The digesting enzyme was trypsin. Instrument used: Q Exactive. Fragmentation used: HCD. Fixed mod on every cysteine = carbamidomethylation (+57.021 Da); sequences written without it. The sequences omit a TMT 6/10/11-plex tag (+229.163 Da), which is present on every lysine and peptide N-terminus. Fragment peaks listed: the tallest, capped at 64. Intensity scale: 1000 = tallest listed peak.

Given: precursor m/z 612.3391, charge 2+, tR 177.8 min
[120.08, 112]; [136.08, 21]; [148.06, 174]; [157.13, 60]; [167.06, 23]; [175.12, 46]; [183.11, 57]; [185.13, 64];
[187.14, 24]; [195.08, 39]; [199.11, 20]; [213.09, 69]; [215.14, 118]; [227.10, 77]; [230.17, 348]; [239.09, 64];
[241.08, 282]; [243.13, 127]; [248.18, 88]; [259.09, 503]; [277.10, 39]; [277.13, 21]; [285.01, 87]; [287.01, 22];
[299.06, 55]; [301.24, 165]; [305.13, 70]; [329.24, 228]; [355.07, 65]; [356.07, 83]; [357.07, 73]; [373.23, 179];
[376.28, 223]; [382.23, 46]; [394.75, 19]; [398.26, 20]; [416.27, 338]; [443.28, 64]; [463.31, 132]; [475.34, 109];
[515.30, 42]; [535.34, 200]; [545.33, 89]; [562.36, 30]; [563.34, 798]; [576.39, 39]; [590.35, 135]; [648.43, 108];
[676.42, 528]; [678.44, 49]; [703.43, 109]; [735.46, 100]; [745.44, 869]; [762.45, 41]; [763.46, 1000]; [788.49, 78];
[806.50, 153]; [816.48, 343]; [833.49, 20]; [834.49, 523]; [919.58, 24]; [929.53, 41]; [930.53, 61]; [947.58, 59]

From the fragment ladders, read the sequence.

The precursor is at m/z 612.3391, its charge is 2+, and its neutral mass is 1222.664 Da.

b ladder from the N-terminus, baseline proton = 1.007:
b1 329.24: +328.23 = V with the terminal +229.16
b2 416.27: +87.03 = S
b3 563.34: +147.07 = F
b4 676.42: +113.08 = L/I
b5 763.46: +87.04 = S
b6 834.49: +71.03 = A
b7 947.58: +113.09 = L/I
Interval from the last b ion to the full peptide (MH+ less H2O): 258.08 = a mass that would fit E + E

What the steps support is VSFLSAL[258.08 Da]; they leave the rest open. I and L are not distinguished.

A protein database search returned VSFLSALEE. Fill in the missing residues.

258.08 Da is EE, whose residues add up to 258.085.
Total: 1222.665 Da calculated, 1222.664 Da from the precursor.

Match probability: 0.99
Ion assignments:
120.08	Imm-F
148.06	y1
157.13	int(AL-CO)
185.13	int(AL)
215.14	int(LE-CO)
230.17	tag ion
243.13	int(LE)
259.09	y2-H2O
277.10	y2
301.24	a1
329.24	b1
398.26	b2-H2O
416.27	b2
535.34	a3
545.33	b3-H2O
563.34	b3
648.43	a4
676.42	b4
735.46	a5
745.44	b5-H2O
763.46	b5
806.50	a6
816.48	b6-H2O
834.49	b6
919.58	a7
947.58	b7